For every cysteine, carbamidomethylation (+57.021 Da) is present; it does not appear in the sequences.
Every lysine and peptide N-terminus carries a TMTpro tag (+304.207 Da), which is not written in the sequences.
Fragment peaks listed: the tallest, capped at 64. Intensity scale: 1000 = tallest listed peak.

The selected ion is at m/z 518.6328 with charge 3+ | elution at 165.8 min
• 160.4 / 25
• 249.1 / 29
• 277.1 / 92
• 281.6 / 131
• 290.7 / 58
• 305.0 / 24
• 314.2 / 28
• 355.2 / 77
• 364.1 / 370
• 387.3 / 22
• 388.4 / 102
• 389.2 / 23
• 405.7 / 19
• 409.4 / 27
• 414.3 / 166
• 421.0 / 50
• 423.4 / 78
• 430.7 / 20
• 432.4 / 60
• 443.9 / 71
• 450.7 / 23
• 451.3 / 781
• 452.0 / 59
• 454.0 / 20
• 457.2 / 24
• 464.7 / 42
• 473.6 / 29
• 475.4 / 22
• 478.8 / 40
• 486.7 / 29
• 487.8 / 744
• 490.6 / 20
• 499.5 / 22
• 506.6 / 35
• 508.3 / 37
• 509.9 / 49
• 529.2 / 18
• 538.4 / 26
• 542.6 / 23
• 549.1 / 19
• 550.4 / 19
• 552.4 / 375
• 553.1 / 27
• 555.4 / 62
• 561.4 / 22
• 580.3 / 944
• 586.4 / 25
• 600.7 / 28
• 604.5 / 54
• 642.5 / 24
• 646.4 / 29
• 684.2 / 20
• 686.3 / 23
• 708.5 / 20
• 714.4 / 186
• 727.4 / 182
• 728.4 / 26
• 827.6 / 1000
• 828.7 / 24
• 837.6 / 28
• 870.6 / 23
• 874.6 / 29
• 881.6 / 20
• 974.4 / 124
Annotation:
451.3 → y(1) +K
580.3 → y(2) +E
727.4 → y(3) +F
364.1 → y(3)^2
714.4 → b(3) +FFD
827.6 → b(4) +I
414.3 → b(4)^2
974.4 → b(5) +F
487.8 → b(5)^2
686.3 → a(3)
728.4 → y(3) isotope
828.7 → b(4) isotope
Best candidate: FFDIFEK 60% / FFDLFEK 35%
Mass alone cannot separate the I and L versions.
Neutral mass: 1552.877 Da

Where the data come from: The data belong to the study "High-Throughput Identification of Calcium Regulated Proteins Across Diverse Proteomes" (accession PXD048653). The biological material was derived from Homo sapiens. The sample: strain: HEK293T; material: cell lysate, soluble fraction after heating; treatment: thermal gradient 42-62 °C (PISA); fraction: 3. Digestion of the proteins employed trypsin. Measured on Orbitrap Eclipse (CID). Fragment m/z values are accurate only to about 0.5.